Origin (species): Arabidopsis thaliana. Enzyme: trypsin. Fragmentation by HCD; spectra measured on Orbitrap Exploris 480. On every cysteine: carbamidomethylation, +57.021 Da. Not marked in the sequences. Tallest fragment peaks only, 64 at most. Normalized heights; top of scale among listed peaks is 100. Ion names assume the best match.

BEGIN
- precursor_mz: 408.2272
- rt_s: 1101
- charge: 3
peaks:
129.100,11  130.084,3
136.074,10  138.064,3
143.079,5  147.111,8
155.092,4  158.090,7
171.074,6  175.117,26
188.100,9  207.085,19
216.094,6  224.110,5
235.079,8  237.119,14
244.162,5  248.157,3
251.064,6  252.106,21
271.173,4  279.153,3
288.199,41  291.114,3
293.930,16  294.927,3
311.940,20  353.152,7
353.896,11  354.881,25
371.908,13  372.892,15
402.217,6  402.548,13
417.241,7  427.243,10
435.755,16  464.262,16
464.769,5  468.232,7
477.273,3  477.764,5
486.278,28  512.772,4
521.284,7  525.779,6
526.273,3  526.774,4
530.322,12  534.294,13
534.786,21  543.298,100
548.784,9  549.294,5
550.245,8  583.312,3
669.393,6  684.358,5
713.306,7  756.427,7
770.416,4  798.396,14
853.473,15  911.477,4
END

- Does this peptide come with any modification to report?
  Negative.

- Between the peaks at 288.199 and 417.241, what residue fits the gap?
  A gap of 129.042 fits glutamate (E), residue mass 129.043.

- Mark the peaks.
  [(175.117, "y1 +R"), (288.199, "y2 +L"), (417.241, "y3 +E"), (530.322, "y4 +L"), (435.755, "y7(2+) +PSR"), (486.278, "y8(2+) +T"), (543.298, "y9(2+) +N"), (252.106, "b2 +HN"), (353.152, "b3 +T"), (468.232, "b8(2+)"), (158.090, "y1-NH3"), (271.173, "y2-NH3"), (669.393, "y5-NH3"), (756.427, "y6-NH3"), (853.473, "y7-NH3"), (427.243, "y7-NH3(2+)"), (477.273, "y8-H2O(2+)"), (477.764, "y8-NH3(2+)"), (534.294, "y9-H2O(2+)"), (534.786, "y9-NH3(2+)"), (235.079, "b2-NH3"), (224.110, "a2"), (402.217, "parent-H2O(3+)"), (402.548, "parent-NH3(3+)"), (188.100, "NT-CO internal"), (216.094, "NT internal"), (583.312, "PSRLE internal")]

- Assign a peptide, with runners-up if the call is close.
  {"HNTPSRLELR": "99%"}

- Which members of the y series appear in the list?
  y1, y2, y3, y4, y7, y8 and y9.